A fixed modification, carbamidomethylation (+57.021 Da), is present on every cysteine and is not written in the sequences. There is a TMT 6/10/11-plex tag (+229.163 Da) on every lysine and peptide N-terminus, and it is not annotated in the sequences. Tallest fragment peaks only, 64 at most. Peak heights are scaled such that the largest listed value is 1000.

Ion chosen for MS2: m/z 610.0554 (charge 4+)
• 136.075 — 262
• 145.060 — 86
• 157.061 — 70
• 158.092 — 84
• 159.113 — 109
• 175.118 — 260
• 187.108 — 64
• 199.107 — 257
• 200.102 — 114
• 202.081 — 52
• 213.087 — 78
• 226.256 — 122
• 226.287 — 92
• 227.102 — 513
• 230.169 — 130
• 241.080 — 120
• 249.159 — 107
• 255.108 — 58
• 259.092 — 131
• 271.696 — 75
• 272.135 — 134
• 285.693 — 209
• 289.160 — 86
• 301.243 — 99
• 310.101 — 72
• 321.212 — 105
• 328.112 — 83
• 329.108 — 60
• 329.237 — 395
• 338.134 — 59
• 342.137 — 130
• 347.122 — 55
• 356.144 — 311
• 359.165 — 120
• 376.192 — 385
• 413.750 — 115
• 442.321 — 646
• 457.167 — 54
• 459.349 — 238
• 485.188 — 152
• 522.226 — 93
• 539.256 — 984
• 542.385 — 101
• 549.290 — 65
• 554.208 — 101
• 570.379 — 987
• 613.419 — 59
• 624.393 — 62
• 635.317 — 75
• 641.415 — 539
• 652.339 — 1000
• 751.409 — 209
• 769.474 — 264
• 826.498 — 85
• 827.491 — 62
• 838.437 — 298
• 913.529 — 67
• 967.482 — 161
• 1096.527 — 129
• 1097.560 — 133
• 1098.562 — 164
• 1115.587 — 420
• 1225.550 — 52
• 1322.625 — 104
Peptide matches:
* VLQAQGSSDPEEESVLYSNR, almost certain, 99%
PTMs: only the fixed ones; Molecular formula: C100[13C]4H166N27[15N]O39; Monoisotopic mass: 2436.1972 Da; Precursor mass error: -1.9 ppm; Matched intensity: 84%; Measured neutral mass: 2436.192 Da; Order not shown by the fragments: S8-D9, P10-E11
Fragment matches:
• 136.075 — 262 imm. Y
• 145.060 — 86 GS internal
• 157.061 — 70 ?
• 158.092 — 84 y(1)-17
• 159.113 — 109 SV-28 internal
• 175.118 — 260 y(1)
• 187.108 — 64 SV internal
• 199.107 — 257 PE-28 internal
• 200.102 — 114 QA internal
• 202.081 — 52 SN internal
• 213.087 — 78 DP internal
• 226.256 — 122 ?
• 226.287 — 92 ?
• 227.102 — 513 PE internal
• 230.169 — 130 cleaved tag
• 241.080 — 120 EE-18 internal
• 249.159 — 107 ?
• 255.108 — 58 ?
• 259.092 — 131 EE internal
• 271.696 — 75 ?
• 272.135 — 134 y(2)-17
• 285.693 — 209 ?
• 289.160 — 86 y(2)
• 301.243 — 99 a(1)
• 310.101 — 72 ?
• 321.212 — 105 ?
• 328.112 — 83 ?
• 329.108 — 60 ?
• 329.237 — 395 b(1)
• 338.134 — 59 PEE-18 internal
• 342.137 — 130 ?
• 347.122 — 55 ?
• 356.144 — 311 PEE internal
• 359.165 — 120 y(3)-17
• 376.192 — 385 y(3)
• 413.750 — 115 ?
• 442.321 — 646 b(2)
• 457.167 — 54 ?
• 459.349 — 238 ?
• 485.188 — 152 PEEE internal
• 522.226 — 93 y(4)-17
• 539.256 — 984 y(4)
• 542.385 — 101 a(3)
• 549.290 — 65 ?
• 554.208 — 101 ?
• 570.379 — 987 b(3)
• 613.419 — 59 a(4)
• 624.393 — 62 b(4)-17
• 635.317 — 75 y(5)-17
• 641.415 — 539 b(4)
• 652.339 — 1000 y(5)
• 751.409 — 209 y(6)
• 769.474 — 264 b(5)
• 826.498 — 85 b(6)
• 827.491 — 62 ?
• 838.437 — 298 y(7)
• 913.529 — 67 b(7)
• 967.482 — 161 y(8)
• 1096.527 — 129 y(9)
• 1097.560 — 133 ?
• 1098.562 — 164 b(9)-17
• 1115.587 — 420 b(9)
• 1225.550 — 52 ?
• 1322.625 — 104 y(11)

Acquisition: Sampled organism(s): Homo sapiens. Experimental condition: strain: SaOS-2; material: osteosarcoma cells; tmt mix: MST4 overexpression and empty vector control, three replicates each. Cleaved with trypsin. These are HCD spectra acquired on Orbitrap Fusion.